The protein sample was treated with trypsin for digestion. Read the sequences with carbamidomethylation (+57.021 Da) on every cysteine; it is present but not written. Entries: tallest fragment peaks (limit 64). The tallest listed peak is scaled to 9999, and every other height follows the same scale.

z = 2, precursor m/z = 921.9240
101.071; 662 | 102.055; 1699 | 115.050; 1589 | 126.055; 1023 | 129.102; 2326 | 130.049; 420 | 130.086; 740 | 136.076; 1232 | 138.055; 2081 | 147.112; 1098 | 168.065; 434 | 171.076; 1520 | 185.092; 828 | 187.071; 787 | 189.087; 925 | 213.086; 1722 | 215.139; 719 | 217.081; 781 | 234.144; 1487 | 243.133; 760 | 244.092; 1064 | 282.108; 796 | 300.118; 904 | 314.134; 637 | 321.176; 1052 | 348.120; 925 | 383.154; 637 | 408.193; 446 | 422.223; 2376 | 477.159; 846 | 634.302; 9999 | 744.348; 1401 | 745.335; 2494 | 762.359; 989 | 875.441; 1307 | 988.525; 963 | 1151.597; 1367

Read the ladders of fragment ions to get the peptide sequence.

The precursor at m/z 921.9240, charge 2+, has a neutral mass of 1841.833 Da.

The y ions, taken from the C-terminus, build up from water plus a proton (19.018):
y1 147.112: +128.094 = K
y2 234.144: +87.032 = S
y3 321.176: +87.032 = S
y4 422.223: +101.047 = T
y6 634.302: +212.079 = maybe D + P; order not shown
y7 762.359: +128.057 = Q
y8 875.441: +113.082 = L/I
y9 988.525: +113.084 = L/I
y10 1151.597: +163.072 = Y
Taking the last y ion from MH+ leaves 691.24 = a gap of unknown composition

b series from the N-terminal end, starting value H+ (1.007):
b(n) 115.050: +114.043 = perhaps N, or G + G
b(n) 244.092: +129.042 = E

Across the two ladders, b 244.092 to the complement of y 1151.597: 448.16 = a gap of unknown composition

That gives [114.043 Da]E[448.16 Da]YLLQ[212.079 Da]TSSK; these steps do not settle the rest. Any L could be I.

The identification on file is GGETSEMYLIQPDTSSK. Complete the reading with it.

GG accounts for the 114.043 gap (calc. 114.043).
TSEM accounts for the 448.16 gap (calc. 448.163).
PD accounts for the 212.079 gap (calc. 212.080).
Peptide mass: 1841.835 Da (calculated).

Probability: 0.99
Peak assignments: imm Q at 101.07 | imm E at 102.06 | b2 at 115.05 | y1-H2O at 129.10 | y1-NH3 at 130.09 | imm Y at 136.08 | y1 at 147.11 | TS-H2O internal at 171.08 | PD-CO internal at 185.09 | GE internal at 187.07 | TS internal at 189.09 | PD internal at 213.09 | SE internal at 217.08 | y2 at 234.14 | b3 at 244.09 | PDT internal at 314.13 | y3 at 321.18 | SEM internal at 348.12 | MYL internal at 408.19 | y4 at 422.22 | y6 at 634.30 | y7-H2O at 744.35 | y7-NH3 at 745.34 | y7 at 762.36 | y8 at 875.44 | y9 at 988.53 | y10 at 1151.60